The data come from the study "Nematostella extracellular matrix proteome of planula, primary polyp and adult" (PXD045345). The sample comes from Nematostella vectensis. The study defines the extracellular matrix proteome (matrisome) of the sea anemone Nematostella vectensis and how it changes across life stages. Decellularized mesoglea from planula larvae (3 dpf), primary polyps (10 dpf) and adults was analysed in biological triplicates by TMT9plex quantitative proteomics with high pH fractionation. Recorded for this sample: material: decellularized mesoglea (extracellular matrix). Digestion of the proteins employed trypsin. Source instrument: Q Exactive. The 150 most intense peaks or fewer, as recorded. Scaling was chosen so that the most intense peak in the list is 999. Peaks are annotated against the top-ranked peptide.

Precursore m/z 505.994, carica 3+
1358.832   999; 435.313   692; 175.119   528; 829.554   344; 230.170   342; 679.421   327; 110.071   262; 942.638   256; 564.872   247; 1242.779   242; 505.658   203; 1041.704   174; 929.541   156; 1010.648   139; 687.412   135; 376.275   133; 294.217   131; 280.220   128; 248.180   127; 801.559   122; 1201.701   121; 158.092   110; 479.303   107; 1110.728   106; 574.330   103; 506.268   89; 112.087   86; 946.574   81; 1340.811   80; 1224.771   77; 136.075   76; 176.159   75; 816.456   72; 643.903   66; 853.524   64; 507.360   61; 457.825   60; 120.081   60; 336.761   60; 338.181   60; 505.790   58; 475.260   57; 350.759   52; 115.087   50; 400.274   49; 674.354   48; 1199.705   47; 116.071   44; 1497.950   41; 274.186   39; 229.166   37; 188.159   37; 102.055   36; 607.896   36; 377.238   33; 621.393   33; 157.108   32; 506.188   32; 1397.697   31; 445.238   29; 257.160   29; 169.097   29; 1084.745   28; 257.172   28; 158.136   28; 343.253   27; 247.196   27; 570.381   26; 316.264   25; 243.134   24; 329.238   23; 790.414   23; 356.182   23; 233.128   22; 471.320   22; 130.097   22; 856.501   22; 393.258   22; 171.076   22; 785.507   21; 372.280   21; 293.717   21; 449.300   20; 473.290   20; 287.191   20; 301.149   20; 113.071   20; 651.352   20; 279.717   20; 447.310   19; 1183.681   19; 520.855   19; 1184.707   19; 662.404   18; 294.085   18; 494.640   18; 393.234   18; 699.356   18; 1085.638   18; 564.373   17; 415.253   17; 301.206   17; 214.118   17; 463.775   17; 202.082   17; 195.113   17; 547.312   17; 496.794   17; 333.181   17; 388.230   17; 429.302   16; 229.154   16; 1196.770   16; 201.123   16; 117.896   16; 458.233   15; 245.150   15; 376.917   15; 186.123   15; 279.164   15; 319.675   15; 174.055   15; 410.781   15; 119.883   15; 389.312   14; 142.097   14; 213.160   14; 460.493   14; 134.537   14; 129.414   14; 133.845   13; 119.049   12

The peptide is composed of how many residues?
9 residues long.

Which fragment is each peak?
{"175.119": "y1 +R", "274.186": "y2 +V", "388.230": "y3 +N", "475.260": "y4 +S", "574.330": "y5 +V", "687.412": "y6 +I", "816.456": "y7 +E", "929.541": "y8 +L", "294.217": "b1^2+ +[TMT6plex]-K[TMT6plex]", "350.759": "b2^2+ +L", "829.554": "b3 +E", "942.638": "b4 +I", "1041.704": "b5 +V", "564.872": "b6^2+ +S", "1242.779": "b7 +N", "157.108": "y1-18", "158.092": "y1-17", "257.160": "y2-17", "458.233": "y4-17", "1110.728": "b6-18", "1224.771": "b7-18", "801.559": "a3", "301.149": "int. VSN", "102.055": "immonium E", "112.087": "immonium R-17", "230.170": "tag ion"}

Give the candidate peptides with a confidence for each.
[TMT6plex]-K[TMT6plex]LEIVSNVR
Match probability: 99%
Competing matches: none in contention

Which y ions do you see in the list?
y1, y2, y3, y4, y5, y6, y7 and y8.

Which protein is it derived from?
Large ribosomal subunit protein uL10m (NEMVEDRAFT_v1g205666, A7S299), residues 201 to 209.

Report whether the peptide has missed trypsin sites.
1: after K1.